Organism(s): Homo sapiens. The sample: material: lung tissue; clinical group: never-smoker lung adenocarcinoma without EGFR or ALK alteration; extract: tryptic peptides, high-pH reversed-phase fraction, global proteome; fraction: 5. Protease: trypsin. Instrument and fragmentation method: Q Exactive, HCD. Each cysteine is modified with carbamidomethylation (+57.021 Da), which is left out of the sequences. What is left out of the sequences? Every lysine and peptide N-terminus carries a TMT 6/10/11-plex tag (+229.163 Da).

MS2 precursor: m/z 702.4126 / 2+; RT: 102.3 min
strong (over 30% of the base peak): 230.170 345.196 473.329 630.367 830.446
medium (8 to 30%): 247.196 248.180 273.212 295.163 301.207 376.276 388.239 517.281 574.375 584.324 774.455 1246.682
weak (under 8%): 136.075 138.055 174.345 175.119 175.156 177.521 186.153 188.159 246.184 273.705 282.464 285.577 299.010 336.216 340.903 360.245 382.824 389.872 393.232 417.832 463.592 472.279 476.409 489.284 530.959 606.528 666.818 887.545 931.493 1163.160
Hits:
- ASELAETPK (secure)
Formula: C56[13C]8H108N12[15N]2O20 | Error: +2.4 ppm | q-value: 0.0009 | Residues whose order the peaks leave open: A5-E6
Peaks accounted for: [(230.170, "cleaved tag"), (273.212, "a1"), (301.207, "b1"), (360.245, "a2"), (376.276, "y1"), (388.239, "b2"), (473.329, "y2"), (489.284, "a3"), (517.281, "b3"), (574.375, "y3"), (630.367, "b4"), (774.455, "y5"), (830.446, "b6"), (887.545, "y6"), (931.493, "b7")]